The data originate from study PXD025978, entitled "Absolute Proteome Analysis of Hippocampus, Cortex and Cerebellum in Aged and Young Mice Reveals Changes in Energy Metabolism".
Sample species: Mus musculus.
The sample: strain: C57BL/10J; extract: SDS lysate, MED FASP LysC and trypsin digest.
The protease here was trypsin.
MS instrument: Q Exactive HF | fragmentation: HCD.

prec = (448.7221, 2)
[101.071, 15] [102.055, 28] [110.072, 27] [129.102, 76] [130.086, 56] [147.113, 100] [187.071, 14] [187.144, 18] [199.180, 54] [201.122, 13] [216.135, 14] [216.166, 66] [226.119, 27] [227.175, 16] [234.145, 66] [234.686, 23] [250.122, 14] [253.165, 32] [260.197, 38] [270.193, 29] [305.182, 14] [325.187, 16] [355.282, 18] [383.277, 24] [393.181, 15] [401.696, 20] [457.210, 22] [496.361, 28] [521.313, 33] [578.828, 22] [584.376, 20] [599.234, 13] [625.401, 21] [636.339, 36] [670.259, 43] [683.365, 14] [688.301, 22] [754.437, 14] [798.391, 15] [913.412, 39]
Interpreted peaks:
147.113  y1 +K
250.122  y2 +C
599.234  y5 +SMM
227.175  b2 +LL
129.102  y1-H2O
130.086  y1-NH3
199.180  a2
What it could be:
- LLASMMCK [confident]
Modifications: none
Calculated mass: 895.4330 Da
Precursor mass error: -3.7 ppm
Matched intensity: 28%
Bonds covered: 4 of 7
Source protein: Phosphoribosyl pyrophosphate synthase-associated protein 2 (Prpsap2, Q8R574)
Taxon: Mus musculus
Measured neutral mass: 895.430 Da
Order not fixed by the main ion series: S4-M6
Probably co-isolated: IRLLEEQLQHEVASK, charge 4, m/z 449.00; its peaks: y2 234.145, b2 270.193, y3 305.182, b3 383.277, b4 496.361, b5 625.401